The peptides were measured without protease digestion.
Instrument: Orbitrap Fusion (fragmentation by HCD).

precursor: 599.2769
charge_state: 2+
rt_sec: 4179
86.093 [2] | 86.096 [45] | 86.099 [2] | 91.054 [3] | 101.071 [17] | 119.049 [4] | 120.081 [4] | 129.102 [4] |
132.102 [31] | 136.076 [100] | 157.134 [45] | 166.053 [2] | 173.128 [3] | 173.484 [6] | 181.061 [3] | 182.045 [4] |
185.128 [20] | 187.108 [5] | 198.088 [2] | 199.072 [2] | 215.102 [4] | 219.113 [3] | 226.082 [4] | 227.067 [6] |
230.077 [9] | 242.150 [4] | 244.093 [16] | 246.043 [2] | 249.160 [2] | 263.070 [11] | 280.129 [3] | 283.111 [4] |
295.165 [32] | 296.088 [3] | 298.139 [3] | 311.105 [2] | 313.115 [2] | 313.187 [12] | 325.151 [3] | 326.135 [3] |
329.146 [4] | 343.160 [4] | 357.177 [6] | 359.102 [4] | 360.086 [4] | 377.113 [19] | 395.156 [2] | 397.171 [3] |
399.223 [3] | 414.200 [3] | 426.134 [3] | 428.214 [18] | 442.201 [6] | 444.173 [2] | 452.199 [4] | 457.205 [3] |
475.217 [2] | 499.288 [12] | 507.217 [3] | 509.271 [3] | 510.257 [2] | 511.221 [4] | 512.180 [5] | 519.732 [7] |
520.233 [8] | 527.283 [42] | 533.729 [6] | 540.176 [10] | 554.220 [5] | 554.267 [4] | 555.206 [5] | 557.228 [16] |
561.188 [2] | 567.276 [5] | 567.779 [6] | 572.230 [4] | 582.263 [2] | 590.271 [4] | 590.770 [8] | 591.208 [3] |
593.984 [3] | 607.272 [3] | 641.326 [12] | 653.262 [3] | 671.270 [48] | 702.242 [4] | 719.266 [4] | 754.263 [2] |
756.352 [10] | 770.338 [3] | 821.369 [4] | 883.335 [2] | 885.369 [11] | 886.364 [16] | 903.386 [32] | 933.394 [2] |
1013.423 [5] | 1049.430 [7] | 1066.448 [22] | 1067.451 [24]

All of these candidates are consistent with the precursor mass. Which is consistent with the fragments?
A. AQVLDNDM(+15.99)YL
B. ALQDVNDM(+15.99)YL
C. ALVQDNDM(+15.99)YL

Answer: B
Compare the matched b and y ions: 10 for A, 16 for B and 12 for C.

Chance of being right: 99%
Interpreted peaks: 86.096 immonium L/I, 101.071 immonium Q, 132.102 y1, 136.076 immonium Y, 157.134 a2, 185.128 b2, 187.108 int(DV-CO), 215.102 int(DV), 230.077 int(ND), 242.150 int(LQ), 244.093 int(QD), 263.070 int(DM(+15.99)), 283.111 int(M(+15.99)Y-CO), 295.165 y2, 311.105 int(M(+15.99)Y), 313.187 b3, 329.146 int(DVN), 343.160 int(QDV), 357.177 int(LQD), 377.113 int(NDM(+15.99)), 426.134 int(DM(+15.99)Y), 428.214 b4, 442.201 y3, 444.173 int(DVND), 457.205 int(QDVN), 499.288 a5, 509.271 b5-H2O, 510.257 b5-NH3, 527.283 b5, 540.176 int(NDM(+15.99)Y), 557.228 y4, 567.276 parent-CH4SO 2+, 567.779 parent-CH4SO 2+ 13C, 590.271 parent-H2O 2+, 607.272 y5-CH4SO, 641.326 b6, 653.262 y5-H2O, 671.270 y5, 756.352 b7, 770.338 y6, 821.369 y7-CH4SO, 885.369 y7, 886.364 b8-NH3, 903.386 b8, 1013.423 y8, 1049.430 b9-NH3, 1066.448 b9, 1067.451 b9 13C